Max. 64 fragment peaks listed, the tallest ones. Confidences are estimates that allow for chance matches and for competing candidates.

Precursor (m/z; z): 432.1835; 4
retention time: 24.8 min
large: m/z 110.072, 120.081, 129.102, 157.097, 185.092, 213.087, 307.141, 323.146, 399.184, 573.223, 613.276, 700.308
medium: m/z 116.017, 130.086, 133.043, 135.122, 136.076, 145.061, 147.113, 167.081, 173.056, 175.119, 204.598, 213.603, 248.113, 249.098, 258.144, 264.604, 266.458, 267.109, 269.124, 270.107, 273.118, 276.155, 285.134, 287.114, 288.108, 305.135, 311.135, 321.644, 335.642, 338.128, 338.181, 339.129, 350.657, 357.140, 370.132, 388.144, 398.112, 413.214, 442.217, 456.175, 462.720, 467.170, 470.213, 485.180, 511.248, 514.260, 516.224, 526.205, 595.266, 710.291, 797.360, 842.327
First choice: GQHFCPDGSPSPCHEK
Estimated confidence: 99%
Mods: none
Bond coverage: 12 of 15
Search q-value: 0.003
Precursor neutral mass: 1724.705 Da
Stretches of unproven order: G1-H3, D7-G8
Peak labels:
m/z 110.07: Imm-H
m/z 120.08: Imm-F
m/z 129.10: y1-18
m/z 130.09: y1-17
m/z 145.06: internal GS
m/z 147.11: y1
m/z 157.10: internal SP-28
m/z 167.08: internal SP-18
m/z 173.06: internal DG
m/z 185.09: internal SP
m/z 213.09: internal PD
m/z 249.10: internal HE-18
m/z 258.14: y2-18
m/z 266.46: y7^3
m/z 267.11: internal HE
m/z 270.11: internal PDG
m/z 276.16: y2
m/z 285.13: internal HF
m/z 287.11: b5^2
m/z 305.14: b3-18
m/z 307.14: y5^2
m/z 323.15: b3
m/z 335.64: b6^2
m/z 338.13: internal PCH
m/z 350.66: y6^2
m/z 357.14: internal PDGS
m/z 388.14: internal HFC
m/z 399.18: y7^2
m/z 413.21: y3
m/z 442.22: a4
m/z 456.18: b9-18^2
m/z 467.17: internal PCHE
m/z 470.21: b4
m/z 516.22: y4
m/z 573.22: b5
m/z 595.27: y5-18
m/z 613.28: y5
m/z 700.31: y6
m/z 797.36: y7
m/z 842.33: b8

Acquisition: The origin of the sample is Mus musculus. Sample conditions: treatment: pulsed SILAC heavy lysine diet. For digestion, trypsin was used. Fragment ions were generated by HCD.